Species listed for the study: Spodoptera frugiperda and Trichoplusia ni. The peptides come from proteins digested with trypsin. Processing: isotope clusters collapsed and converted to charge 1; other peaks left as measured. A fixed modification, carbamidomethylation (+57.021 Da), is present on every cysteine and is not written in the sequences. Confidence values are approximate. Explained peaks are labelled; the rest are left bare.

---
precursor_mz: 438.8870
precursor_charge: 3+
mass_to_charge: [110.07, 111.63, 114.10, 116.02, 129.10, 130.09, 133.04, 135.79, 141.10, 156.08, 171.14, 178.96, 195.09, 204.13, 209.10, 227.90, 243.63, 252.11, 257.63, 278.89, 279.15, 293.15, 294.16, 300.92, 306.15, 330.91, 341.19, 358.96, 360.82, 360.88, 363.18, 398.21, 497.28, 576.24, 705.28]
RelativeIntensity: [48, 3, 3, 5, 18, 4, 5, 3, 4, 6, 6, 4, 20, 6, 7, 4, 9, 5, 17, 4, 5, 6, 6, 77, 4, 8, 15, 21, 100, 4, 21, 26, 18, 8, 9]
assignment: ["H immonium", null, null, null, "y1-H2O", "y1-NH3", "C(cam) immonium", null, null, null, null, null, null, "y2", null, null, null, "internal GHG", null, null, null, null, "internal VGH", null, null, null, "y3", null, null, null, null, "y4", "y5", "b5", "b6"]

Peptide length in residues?
Its length is 12 residues.

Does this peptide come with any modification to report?
Modifications to report: none.

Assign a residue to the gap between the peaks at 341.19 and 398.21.
With a residue mass of 57.02, glycine (G) matches the gap of 57.02.

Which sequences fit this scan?
  KGTECEIVGHGK: 0.99

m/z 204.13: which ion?
The peak at m/z 204.13 belongs to y2, i.e. the last 2 residues (GK), charge 1+.

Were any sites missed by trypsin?
Number missed: 1, directly after K1.